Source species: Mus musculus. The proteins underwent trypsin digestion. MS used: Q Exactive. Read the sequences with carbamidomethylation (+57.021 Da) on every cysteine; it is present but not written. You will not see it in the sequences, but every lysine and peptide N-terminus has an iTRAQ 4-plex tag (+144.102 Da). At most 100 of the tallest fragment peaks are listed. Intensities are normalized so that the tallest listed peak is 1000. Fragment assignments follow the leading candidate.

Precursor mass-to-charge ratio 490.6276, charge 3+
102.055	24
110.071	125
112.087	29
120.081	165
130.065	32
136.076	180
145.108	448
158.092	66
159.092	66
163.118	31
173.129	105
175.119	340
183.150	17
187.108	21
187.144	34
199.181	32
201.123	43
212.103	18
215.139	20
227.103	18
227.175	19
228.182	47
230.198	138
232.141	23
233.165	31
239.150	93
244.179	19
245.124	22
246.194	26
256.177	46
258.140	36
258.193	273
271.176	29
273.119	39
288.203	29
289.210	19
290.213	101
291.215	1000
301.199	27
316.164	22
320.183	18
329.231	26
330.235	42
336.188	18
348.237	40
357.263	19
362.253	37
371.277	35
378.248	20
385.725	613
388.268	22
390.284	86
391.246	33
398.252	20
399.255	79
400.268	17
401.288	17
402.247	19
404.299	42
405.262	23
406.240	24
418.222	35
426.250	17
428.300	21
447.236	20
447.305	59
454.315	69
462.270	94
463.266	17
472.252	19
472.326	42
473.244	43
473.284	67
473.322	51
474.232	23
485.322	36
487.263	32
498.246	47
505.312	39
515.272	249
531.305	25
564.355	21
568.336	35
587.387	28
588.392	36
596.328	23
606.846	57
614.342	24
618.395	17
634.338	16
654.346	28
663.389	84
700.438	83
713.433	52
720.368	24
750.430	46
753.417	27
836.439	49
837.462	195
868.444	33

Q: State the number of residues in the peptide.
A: Residues: 11.

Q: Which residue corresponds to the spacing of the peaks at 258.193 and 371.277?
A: The gap comes to 113.084. The residue that fits is leucine or isoleucine (L/I), residue mass 113.084.

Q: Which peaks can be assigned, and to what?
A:
y1 175.119
y3 418.222
y4 515.272
y4++ 258.140
y5++ 336.188
y6++ 385.725
y10++ 606.846
b1 258.193
b2 371.277
b3 472.326
b5 700.438
y1-NH3 158.092
y4-NH3 498.246
y5-NH3 654.346
y6-NH3 753.417
y7-NH3 868.444
b3-H2O 454.315
a1 230.198
immonium R-NH3 112.087
immonium W 159.092
whole tag 145.108

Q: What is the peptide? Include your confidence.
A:
#1 ILTIDVRPGWR (confidence 0.99)

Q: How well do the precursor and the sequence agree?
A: The theoretical m/z is 490.6285, which gives an error of -1.8 ppm.

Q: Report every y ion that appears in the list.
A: y1, y3, y4, y5, y6 and y10.